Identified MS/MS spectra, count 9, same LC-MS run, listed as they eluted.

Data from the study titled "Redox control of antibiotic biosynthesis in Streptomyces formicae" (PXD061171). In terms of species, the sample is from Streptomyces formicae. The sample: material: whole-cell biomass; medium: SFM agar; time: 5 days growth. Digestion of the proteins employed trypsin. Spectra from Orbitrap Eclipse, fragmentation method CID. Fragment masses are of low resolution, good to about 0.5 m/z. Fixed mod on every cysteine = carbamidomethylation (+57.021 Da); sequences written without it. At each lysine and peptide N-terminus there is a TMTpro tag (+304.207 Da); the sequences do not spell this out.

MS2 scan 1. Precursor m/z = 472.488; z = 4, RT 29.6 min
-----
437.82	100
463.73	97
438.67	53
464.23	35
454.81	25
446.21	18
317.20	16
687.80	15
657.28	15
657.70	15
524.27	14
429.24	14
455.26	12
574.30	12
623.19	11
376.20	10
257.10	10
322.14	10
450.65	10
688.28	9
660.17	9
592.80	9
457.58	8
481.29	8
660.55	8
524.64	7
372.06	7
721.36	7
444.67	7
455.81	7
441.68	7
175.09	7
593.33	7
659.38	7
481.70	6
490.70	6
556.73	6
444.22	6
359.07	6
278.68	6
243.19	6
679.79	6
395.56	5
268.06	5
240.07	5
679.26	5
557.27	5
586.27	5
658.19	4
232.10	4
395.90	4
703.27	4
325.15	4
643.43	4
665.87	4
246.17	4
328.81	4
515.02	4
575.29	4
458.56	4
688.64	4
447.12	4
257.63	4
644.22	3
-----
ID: AHAERDEAEQEAAR [high]
Mods: only the fixed ones
Molecular formula: C70[13C]7H124N24[15N]2O29
Bond coverage: 8 of 13
Protein: Methyl-accepting chemotaxis protein (KY5_6292c, A0A291QHM3)
Position in protein: 163-176
What each peak is: 175.09 (y1) | 246.17 (y2) | 257.10 (b2^2) | 317.20 (y3) | 376.20 (b1) | 446.21 (y4) | 447.12 (y4 iso1) | 574.30 (y5) | 575.29 (y5 iso1) | 592.80 (b8^2) | 657.28 (b9^2) | 687.80 (y12^2) | 703.27 (y6)

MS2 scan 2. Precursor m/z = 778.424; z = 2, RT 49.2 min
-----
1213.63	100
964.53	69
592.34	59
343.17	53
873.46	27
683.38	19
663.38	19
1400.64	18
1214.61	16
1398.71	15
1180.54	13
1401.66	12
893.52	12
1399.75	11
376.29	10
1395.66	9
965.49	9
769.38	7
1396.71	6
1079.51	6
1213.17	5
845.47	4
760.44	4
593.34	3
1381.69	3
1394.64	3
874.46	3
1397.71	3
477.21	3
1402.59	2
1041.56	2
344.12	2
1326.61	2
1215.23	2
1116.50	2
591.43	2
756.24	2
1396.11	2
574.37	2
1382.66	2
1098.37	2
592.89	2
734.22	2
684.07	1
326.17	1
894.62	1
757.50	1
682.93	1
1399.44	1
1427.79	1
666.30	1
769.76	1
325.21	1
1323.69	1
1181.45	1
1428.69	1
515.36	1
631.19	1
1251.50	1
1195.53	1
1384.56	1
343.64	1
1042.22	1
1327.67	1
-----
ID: ATDAPIPAGDPAR [high]
Mods: only the fixed ones
Molecular formula: C61[13C]7H111N17[15N]2O22
Bond coverage: 9 of 12
Protein: Putative oxidoreductase (Putative secreted protein) (KY5_7082, A0A291QJV4)
Position in protein: 244-256
What each peak is: 343.17 (y3) | 376.29 (b1) | 477.21 (b2) | 592.34 (b3) | 663.38 (b4) | 683.38 (y7) | 760.44 (b5) | 769.38 (prec-18^2) | 845.47 (a6) | 873.46 (b6) | 874.46 (b6 iso1) | 893.52 (y9) | 894.62 (y9 iso1) | 964.53 (y10) | 965.49 (y10 iso1) | 1041.56 (b8) | 1079.51 (y11) | 1180.54 (y12) | 1181.45 (y12 iso1) | 1213.63 (b10) | 1214.61 (b10 iso1) | 1381.69 (b12) | 1382.66 (b12 iso1)

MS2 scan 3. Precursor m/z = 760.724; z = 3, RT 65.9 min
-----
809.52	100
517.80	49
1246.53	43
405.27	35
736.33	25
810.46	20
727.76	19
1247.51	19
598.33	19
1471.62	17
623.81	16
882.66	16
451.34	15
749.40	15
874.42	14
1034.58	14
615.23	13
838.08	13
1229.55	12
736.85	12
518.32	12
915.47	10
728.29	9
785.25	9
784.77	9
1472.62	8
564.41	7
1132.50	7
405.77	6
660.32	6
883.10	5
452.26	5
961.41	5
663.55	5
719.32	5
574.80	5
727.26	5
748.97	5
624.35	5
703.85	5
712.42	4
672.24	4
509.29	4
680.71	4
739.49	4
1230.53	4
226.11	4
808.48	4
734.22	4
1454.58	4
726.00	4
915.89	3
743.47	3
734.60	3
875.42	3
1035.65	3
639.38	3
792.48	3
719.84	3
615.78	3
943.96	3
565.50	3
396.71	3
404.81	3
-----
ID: FSDGYSGNNPQPNFK [high]
Mods: only the fixed ones
Molecular formula: C90[13C]14H152N22[15N]4O31
Bond coverage: 9 of 14
Protein: Cytochrome (KY5_7053c, A0A291QK38)
Position in protein: 440-454
What each peak is: 226.11 (y1^2) | 405.27 (y4^2) | 451.34 (y1) | 517.80 (y6^2) | 574.80 (y7^2) | 598.33 (y2) | 615.23 (b9-18^2 or b9-17^2) | 623.81 (b9^2) | 660.32 (y9^2) | 672.24 (b10^2) | 703.85 (y10^2) | 712.42 (y3) | 736.33 (b11^2) | 784.77 (b12^2) | 792.48 (y4-17) | 809.52 (y4) | 810.46 (y4 iso1) | 874.42 (b5) | 875.42 (b5 iso1) | 961.41 (b6) | 1034.58 (y6) | 1035.65 (y6 iso1) | 1132.50 (b8) | 1229.55 (b9-17) | 1230.53 (b9-17 iso1) | 1246.53 (b9) | 1247.51 (b9 iso1) | 1471.62 (b11) | 1472.62 (b11 iso1)

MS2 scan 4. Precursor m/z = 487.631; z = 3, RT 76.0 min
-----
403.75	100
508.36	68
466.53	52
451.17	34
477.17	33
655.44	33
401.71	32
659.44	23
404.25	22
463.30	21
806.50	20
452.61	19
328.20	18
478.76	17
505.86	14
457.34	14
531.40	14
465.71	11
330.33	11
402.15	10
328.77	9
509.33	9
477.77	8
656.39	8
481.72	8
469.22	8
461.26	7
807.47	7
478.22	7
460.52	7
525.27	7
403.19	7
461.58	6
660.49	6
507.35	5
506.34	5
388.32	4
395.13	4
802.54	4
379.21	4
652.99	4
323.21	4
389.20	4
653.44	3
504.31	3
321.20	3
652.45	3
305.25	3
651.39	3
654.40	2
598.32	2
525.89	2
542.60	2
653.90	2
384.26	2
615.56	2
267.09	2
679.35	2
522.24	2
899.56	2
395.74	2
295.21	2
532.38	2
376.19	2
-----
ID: LIQM[+15.9949]FGK [high]
Mods: oxidation on M4
Molecular formula: C55[13C]14H115N11[15N]4O16S
Bond coverage: 5 of 6
What each peak is: 328.20 (y3^2) | 330.33 (b3^2) | 401.71 (y4^2) | 403.75 (b4^2) | 451.17 (y1) | 465.71 (y5^2) | 477.17 (b5^2) | 481.72 (prec-18^3) | 505.86 (b6^2) | 508.36 (y2) | 509.33 (y2 iso1) | 531.40 (b2) | 532.38 (b2 iso1) | 655.44 (y3) | 656.39 (y3 iso1) | 659.44 (b3) | 660.49 (b3 iso1) | 802.54 (y4) | 806.50 (b4) | 807.47 (b4 iso1)

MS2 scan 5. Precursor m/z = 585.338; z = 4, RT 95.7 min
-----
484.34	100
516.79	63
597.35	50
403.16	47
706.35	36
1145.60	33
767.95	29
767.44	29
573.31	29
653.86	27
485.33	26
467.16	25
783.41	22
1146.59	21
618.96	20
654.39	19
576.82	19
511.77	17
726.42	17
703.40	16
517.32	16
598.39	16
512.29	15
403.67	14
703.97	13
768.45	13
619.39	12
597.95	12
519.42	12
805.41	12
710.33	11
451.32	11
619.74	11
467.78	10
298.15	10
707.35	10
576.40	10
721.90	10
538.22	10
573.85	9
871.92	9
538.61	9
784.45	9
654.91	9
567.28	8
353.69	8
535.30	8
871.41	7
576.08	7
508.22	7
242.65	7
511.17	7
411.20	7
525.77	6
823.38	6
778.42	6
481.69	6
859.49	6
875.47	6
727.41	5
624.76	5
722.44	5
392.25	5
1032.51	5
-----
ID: TGDQVQVIPAELGELPVLR [high]
Mods: only the fixed ones
Molecular formula: C98[13C]7H177N25[15N]2O32
Bond coverage: 10 of 18
Protein: cAMP-binding proteins-catabolite gene activator and regulatory subunit of cAMP-dependent protein kinase (KY5_5379, A0A291QFU9)
Position in protein: 78-96
What each peak is: 242.65 (y4^2) | 392.25 (y7^2) | 403.16 (b5^2) | 484.34 (y4) | 485.33 (y4 iso1) | 516.79 (b7^2) | 597.35 (y5) | 653.86 (y12^2) | 703.40 (y13^2) | 706.35 (b4) | 707.35 (b4 iso1) | 721.90 (b11^2) | 726.42 (y6) | 727.41 (y6 iso1) | 767.95 (y14^2) | 778.42 (b12^2) | 783.41 (y7) | 784.45 (y7 iso1) | 805.41 (b5) | 871.41 (b14^2) | 1032.51 (b7) | 1145.60 (b8) | 1146.59 (b8 iso1)

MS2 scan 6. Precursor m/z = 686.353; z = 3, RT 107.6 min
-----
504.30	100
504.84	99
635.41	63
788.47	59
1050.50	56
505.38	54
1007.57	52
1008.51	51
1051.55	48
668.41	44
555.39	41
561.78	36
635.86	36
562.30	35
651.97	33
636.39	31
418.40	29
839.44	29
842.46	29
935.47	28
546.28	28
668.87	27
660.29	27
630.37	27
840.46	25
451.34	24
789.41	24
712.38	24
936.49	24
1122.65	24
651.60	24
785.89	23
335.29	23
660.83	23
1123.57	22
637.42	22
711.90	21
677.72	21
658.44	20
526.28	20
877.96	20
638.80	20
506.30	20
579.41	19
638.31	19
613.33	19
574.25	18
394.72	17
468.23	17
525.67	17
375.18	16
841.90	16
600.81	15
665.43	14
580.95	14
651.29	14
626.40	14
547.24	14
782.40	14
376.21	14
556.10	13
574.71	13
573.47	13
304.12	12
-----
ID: AEPWFDPAGFFLAER [high]
Mods: only the fixed ones
Molecular formula: C93[13C]7H138N20[15N]2O25
Bond coverage: 9 of 14
Protein: Mycothiol acetyltransferase (mshD, A0A291QAJ3)
Position in protein: 210-224
What each peak is: 304.12 (y2) | 375.18 (y3) | 504.30 (y9^2) | 561.78 (y10^2) | 600.81 (b8-18^2) | 635.41 (y5) | 638.80 (b9^2) | 711.90 (b10^2) | 782.40 (y6) | 785.89 (b11^2) | 788.47 (b4) | 789.41 (b4 iso1) | 839.44 (y7) | 841.90 (b12^2 or y14^2) | 935.47 (b5) | 1007.57 (y9) | 1050.50 (b6) | 1122.65 (y10)

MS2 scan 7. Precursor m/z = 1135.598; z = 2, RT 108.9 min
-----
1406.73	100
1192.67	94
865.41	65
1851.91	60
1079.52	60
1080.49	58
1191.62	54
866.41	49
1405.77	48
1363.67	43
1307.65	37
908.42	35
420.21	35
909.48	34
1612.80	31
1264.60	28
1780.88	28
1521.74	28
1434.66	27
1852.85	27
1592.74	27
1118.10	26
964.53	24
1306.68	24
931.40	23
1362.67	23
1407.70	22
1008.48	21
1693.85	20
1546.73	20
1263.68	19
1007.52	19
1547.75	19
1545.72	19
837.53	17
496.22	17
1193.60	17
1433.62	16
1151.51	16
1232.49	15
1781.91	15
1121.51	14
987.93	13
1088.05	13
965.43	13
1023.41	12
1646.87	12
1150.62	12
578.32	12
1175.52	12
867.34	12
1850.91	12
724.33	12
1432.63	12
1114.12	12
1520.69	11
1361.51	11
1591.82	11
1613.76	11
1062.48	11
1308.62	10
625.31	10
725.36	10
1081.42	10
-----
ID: DASTADVDALVALVESAYR [high]
Mods: only the fixed ones
Molecular formula: C92[13C]7H161N23[15N]2O35
Bond coverage: 14 of 18
Protein: N-acetyltransferase domain-containing protein (KY5_0935c, A0A291Q360)
Position in protein: 16-34
What each peak is: 420.21 (b1) | 496.22 (y4) | 578.32 (b3) | 625.31 (y5) | 724.33 (y6) | 837.53 (y7) | 865.41 (b6) | 908.42 (y8) | 964.53 (b7) | 965.43 (b7 iso1) | 1007.52 (y9) | 1062.48 (b8-17) | 1079.52 (b8) | 1150.62 (b9) | 1191.62 (y11) | 1263.68 (b10) | 1306.68 (y12) | 1362.67 (b11) | 1405.77 (y13) | 1433.62 (b12) | 1520.69 (y14) | 1546.73 (b13) | 1547.75 (b13 iso1) | 1591.82 (y15) | 1850.91 (y18)

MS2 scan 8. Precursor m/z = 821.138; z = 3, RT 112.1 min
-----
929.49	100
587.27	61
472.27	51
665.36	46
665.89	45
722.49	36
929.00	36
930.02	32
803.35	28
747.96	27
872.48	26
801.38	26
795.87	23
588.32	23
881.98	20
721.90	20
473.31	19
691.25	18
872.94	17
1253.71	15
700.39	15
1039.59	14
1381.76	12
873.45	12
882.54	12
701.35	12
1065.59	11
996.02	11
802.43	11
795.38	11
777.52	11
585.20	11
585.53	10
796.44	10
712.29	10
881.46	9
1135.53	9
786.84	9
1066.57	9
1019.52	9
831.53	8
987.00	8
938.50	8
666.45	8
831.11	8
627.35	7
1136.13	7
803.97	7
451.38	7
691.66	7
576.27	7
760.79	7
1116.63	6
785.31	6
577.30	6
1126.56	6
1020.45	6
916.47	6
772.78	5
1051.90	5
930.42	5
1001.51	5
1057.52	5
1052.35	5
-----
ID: LTGAGVLVENALFATLDPTVR [fairly high]
Mods: only the fixed ones
Molecular formula: C105[13C]7H186N26[15N]2O33
Bond coverage: 10 of 20
Protein: GTPase HflX (hflX, A0ABY3WK06)
Position in protein: 295-315
What each peak is: 472.27 (y4) | 473.31 (y4 iso1) | 576.27 (b3) | 587.27 (y5) | 588.32 (y5 iso1) | 665.36 (b11^2) | 700.39 (y6) | 721.90 (b12^2) | 795.38 (b13^2) | 801.38 (y7) | 802.43 (y7 iso1) | 803.35 (b6) | 831.11 (b14^2) | 872.48 (y8) | 881.98 (b15^2) | 916.47 (b7) | 929.00 (b16-18^2) | 938.50 (b16^2) | 996.02 (b17^2) | 1001.51 (y9-18) | 1019.52 (y9) | 1020.45 (y9 iso1) | 1116.63 (a9) | 1126.56 (b9-18)

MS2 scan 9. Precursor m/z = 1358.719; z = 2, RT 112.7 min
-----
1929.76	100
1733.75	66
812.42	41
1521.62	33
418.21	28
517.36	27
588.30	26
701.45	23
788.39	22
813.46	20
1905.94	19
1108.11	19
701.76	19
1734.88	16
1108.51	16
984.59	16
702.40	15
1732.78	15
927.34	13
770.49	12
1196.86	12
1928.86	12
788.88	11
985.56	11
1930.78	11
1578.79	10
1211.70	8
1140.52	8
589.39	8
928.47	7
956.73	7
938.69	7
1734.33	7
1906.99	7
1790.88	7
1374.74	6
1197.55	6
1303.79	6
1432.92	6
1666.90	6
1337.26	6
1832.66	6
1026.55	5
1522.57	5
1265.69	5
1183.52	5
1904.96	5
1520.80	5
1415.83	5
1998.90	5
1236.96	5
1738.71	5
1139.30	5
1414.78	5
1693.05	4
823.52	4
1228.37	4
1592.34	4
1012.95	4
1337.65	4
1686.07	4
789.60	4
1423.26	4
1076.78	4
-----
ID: IVAISPVPDFAYLVDSFCTAAR [high]
Mods: only the fixed ones
Molecular formula: C119[13C]7H195N27[15N]2O35S
Bond coverage: 10 of 21
Protein: Hydrolase, putative (KY5_6748, A0A291QJT2)
Position in protein: 155-176
What each peak is: 418.21 (y4 or b1) | 517.36 (b2) | 588.30 (b3) | 589.39 (b3 iso1) | 701.45 (b4) | 770.49 (b5-18) | 788.39 (b5) | 812.42 (y7) | 813.46 (y7 iso1) | 927.34 (y8) | 928.47 (y8 iso1) | 956.73 (a7) | 984.59 (b7) | 985.56 (b7 iso1) | 1026.55 (y9) | 1196.86 (b9) | 1414.78 (b11) | 1415.83 (b11 iso1) | 1520.80 (y13) | 1732.78 (y15) | 1904.96 (b15) | 1928.86 (y17) | 1998.90 (y18-17)